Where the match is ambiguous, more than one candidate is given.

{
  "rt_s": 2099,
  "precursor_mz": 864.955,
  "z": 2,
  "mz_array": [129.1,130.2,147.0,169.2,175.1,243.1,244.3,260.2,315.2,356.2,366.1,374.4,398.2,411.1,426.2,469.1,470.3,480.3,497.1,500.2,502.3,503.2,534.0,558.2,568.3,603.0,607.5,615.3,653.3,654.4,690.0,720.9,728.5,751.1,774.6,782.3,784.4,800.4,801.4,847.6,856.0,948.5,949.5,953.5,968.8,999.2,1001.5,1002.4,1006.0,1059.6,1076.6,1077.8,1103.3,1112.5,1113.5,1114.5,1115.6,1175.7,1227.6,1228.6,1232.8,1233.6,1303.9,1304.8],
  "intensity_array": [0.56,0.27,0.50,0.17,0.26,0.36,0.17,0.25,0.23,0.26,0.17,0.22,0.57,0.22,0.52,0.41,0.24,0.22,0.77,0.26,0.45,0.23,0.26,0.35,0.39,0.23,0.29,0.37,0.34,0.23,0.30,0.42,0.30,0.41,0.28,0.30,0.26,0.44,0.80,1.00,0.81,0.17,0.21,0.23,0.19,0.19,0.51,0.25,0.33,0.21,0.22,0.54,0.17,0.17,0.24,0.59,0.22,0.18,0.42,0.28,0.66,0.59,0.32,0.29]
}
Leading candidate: SSNHAGVQGYIIQNIK, probability 0.99
Elemental formula: C75H121N23O24; Calculated mass: 1727.8955 Da; Observed mass: 1727.895 Da; Stretches of unproven order: G9-Y10, I15-K16
Peak assignments:
parent-H2O++: 856.0
b5: 497.1
y11: 1232.8
y11 isotope: 1233.6
b11: 1114.5
y1-H2O: 129.1
b4: 426.2
b10: 1001.5
y1 or a2: 147.0
y4: 502.3
b12: 1227.6
y13++: 720.9
a5: 469.1
y5: 615.3
b7: 653.3
y12: 1303.9
y6: 728.5
y12 isotope: 1304.8
b12 isotope: 1228.6
b2: 175.1
y3-H2O: 356.2
b10 isotope: 1002.4
y2: 260.2
b11 isotope: 1115.6
y3: 374.4
y9: 1076.6
b5-NH3: 480.3
y9-NH3: 1059.6
y10: 1175.7
y8: 948.5

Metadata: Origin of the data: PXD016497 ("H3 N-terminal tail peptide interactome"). The sample originates from Xenopus laevis. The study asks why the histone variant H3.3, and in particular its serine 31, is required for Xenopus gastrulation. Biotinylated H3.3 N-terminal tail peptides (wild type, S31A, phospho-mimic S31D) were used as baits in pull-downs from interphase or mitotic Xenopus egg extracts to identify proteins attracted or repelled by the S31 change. Experimental condition: material: egg extract; extract: biotinylated H3.3 N-terminal tail peptide pull-down, streptavidin beads. The protease used was trypsin. Fragmentation: HCD; instrument: Orbitrap Fusion. Fragment m/z values are accurate only to about 0.5.